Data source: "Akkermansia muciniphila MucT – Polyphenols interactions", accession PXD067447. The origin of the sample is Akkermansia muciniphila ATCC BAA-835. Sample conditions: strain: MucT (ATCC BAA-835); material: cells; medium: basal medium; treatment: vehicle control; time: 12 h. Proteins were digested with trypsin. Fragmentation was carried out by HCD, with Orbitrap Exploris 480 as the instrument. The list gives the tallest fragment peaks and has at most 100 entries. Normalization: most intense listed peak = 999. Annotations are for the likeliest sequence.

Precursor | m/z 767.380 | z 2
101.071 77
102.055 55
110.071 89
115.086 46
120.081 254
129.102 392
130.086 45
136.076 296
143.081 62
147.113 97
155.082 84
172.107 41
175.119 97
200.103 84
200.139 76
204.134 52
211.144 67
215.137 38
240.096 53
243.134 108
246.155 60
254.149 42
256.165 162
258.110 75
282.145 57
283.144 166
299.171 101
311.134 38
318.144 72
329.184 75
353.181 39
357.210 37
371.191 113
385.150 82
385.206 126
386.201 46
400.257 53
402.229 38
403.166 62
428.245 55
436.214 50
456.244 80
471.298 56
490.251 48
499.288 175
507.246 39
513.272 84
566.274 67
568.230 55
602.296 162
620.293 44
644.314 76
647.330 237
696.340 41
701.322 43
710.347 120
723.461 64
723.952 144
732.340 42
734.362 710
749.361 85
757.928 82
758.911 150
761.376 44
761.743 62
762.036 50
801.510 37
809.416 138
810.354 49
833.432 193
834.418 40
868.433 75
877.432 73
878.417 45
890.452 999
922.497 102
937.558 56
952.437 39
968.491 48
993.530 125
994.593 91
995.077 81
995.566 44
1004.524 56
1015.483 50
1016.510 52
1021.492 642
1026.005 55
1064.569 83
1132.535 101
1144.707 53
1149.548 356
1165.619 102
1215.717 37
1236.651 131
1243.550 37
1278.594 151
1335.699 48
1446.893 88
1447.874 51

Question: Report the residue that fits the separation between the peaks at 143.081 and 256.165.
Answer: Gap 113.084: leucine or isoleucine (L/I), residue mass 113.084.

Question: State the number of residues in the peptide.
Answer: The peptide has 15 residues.

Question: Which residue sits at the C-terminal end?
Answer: Arginine [R].

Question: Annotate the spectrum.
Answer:
101.071,Imm-Q
102.055,Imm-E
115.086,a_2
143.081,b_2
175.119,y_1
246.155,y_2
256.165,b_3
353.181,int(LEQ-H2O)
357.210,a_4
371.191,int(LEQ)
385.206,b_4
513.272,b_5
566.274,y_11-H2O²⁺
644.314,b_6
647.330,y_6
696.340,y_13²⁺
701.322,b_7
734.362,y_7
833.432,y_8
890.452,y_9
1021.492,y_10
1132.535,y_11-NH3
1149.548,y_11
1278.594,y_12

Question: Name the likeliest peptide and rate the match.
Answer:
1) AALEQMGVSGNMVAR (very strong, 99%)

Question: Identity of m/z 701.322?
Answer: Assignment for m/z 701.322: b_7, i.e. the first 7 residues (AALEQMG), charge 1+.

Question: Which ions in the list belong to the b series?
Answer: b2, b3, b4, b5, b6 and b7.

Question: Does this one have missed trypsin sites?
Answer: Zero.